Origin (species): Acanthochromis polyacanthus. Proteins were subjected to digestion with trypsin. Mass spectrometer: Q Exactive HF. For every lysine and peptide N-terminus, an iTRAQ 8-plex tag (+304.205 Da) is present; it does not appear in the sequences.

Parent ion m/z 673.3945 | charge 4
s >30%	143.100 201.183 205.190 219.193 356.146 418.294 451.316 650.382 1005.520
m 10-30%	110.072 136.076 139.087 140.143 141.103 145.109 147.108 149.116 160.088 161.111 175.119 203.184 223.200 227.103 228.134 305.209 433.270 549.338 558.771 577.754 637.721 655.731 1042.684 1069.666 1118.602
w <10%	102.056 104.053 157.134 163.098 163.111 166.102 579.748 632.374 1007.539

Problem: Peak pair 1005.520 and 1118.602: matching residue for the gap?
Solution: The gap amounts to 113.082; the matching residue is leucine or isoleucine (L/I) at residue mass 113.084.

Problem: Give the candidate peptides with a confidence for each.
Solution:
#1 LMTPEEIVQYIADKK - secure

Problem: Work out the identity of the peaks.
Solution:
102.06 E immonium
104.05 M immonium
136.08 Y immonium
305.21 intact tag
356.15 int(PEE)
418.29 b1
451.32 y1
549.34 b2
632.37 b3-H2O
650.38 b3
1005.52 b6
1069.67 y4
1118.60 b7

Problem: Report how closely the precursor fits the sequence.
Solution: m/z calculated: 673.3946. Resulting error: -0.1 ppm.

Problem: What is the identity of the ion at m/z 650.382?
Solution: The ion b3 gives the peak at m/z 650.382; it corresponds to the first 3 residues (LMT), charge 1+.